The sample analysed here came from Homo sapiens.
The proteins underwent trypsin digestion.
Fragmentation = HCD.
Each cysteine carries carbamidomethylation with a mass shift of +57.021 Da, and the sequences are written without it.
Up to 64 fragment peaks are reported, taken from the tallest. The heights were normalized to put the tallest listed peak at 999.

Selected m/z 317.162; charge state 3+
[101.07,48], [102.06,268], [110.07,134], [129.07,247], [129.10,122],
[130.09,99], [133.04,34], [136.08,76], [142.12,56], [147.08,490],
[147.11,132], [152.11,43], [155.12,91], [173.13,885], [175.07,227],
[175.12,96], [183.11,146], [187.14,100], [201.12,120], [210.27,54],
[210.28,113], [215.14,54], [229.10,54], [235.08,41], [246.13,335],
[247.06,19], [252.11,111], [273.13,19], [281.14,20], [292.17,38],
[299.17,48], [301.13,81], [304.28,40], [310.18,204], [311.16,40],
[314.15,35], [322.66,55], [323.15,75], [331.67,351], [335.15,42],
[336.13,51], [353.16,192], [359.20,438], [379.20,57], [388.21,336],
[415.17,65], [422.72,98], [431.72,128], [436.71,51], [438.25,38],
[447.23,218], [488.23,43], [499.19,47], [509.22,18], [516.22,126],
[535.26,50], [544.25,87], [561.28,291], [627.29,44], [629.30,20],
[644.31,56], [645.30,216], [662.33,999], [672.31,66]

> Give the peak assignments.
110.07 (imm H), 129.10 (y1-H2O), 130.09 (y1-NH3), 136.08 (imm Y), 147.08 (a2), 147.11 (y1), 173.13 (int SL-CO), 175.07 (b2), 183.11 (int SL-H2O), 187.14 (int LT-CO), 201.12 (int SL), 215.14 (int LT), 252.11 (int NH), 273.13 (int HY-CO), 281.14 (y4^2), 292.17 (y2-H2O), 301.13 (int HY), 310.18 (y2), 311.16 (p-H2O^3), 322.66 (y5-H2O^2), 323.15 (y5-NH3^2), 331.67 (y5^2), 335.15 (int TNH-H2O), 353.16 (int TNH), 379.20 (y6-H2O^2), 388.21 (y6^2), 415.17 (int NHY), 422.72 (y7-H2O^2), 431.72 (y7^2), 447.23 (y3), 516.22 (int TNHY), 544.25 (y4-NH3), 561.28 (y4), 644.31 (y5-H2O), 645.30 (y5-NH3), 662.33 (y5)

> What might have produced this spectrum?
SSLTNHYK (confidence 99%)